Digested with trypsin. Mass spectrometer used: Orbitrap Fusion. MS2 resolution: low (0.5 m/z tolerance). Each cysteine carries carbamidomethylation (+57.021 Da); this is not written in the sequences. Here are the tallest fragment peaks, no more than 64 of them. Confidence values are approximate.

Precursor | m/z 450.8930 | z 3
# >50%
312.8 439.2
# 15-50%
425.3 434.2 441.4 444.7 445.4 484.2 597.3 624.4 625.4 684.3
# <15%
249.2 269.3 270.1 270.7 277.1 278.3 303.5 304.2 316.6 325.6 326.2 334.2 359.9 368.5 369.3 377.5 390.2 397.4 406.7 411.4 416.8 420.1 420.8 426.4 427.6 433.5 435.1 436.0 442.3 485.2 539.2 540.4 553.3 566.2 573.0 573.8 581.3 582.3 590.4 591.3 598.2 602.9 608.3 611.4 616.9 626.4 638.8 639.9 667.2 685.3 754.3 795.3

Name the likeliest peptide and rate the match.
1. KHASDQSLSSYK	99%

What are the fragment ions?
b2-NH3 (249.2), b5 2+ (270.1), b7 2+ (377.5), y7 2+ (406.7), b8-H2O 2+ (425.3), b8 2+ (434.2), precursor-H2O 3+ (444.7), y4 (484.2), y4 isotope (485.2), b5 (539.2), y5 (597.3), y5 isotope (598.2), b11 2+ or y11-H2O 2+ (602.9), y6 (684.3), y6 isotope (685.3), b7 (754.3)

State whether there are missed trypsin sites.
1 in total, after K1.